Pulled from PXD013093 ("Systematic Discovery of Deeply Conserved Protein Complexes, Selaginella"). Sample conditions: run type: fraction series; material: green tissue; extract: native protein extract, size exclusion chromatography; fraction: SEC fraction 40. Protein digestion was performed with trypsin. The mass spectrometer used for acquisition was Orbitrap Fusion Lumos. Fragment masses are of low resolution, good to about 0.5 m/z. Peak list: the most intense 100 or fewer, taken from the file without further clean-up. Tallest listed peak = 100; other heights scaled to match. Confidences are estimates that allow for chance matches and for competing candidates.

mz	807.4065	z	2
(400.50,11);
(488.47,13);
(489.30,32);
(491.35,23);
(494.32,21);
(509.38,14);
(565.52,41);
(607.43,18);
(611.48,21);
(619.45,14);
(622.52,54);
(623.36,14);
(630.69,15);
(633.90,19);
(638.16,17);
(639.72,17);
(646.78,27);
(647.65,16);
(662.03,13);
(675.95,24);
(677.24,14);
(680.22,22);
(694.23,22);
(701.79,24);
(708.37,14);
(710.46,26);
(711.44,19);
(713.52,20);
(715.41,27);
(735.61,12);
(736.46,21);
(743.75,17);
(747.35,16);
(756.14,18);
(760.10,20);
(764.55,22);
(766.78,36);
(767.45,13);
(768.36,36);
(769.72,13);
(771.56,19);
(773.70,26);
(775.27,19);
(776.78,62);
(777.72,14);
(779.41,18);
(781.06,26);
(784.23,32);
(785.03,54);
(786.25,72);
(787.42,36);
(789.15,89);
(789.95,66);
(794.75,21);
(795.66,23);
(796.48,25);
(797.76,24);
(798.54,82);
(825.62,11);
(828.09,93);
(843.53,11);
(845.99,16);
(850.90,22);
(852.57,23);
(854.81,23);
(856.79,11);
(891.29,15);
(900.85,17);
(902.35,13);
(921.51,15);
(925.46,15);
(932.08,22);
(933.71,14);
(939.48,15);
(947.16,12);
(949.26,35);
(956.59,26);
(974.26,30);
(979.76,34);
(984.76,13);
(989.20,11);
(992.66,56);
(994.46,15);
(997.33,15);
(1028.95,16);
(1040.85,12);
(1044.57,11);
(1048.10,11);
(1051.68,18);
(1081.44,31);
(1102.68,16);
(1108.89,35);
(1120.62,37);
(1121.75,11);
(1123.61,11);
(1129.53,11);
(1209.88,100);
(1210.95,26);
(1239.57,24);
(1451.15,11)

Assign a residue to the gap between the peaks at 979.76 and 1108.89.
That is a gap of 129.13, so it matches glutamate (E) (residue mass 129.04).

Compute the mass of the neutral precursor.
1612.798 Da; that is (m/z − 1.00728) times 2.

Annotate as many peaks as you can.
488.47	b5-H2O+
494.32	y4+
565.52	y5+
607.43	a6+
622.52	y6+
623.36	y6+ M+1
735.61	y7+
764.55	b7+
798.54	precursor-H2O++
979.76	y9+
992.66	b9+
1102.68	b11-H2O+
1108.89	y10+
1120.62	b11+
1121.75	b11+ M+1
1209.88	y11+
1210.95	y11+ M+1

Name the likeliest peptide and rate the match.
ASFVTEEDIGAFTVK
Confidence: almost certain
Competing matches: n/a

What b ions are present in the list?
b7, b9 and b11.

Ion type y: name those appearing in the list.
y4, y5, y6, y7, y9, y10 and y11.

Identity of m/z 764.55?
m/z 764.55 is labelled b7+, which refers to the first 7 residues (ASFVTEE), charge 1+.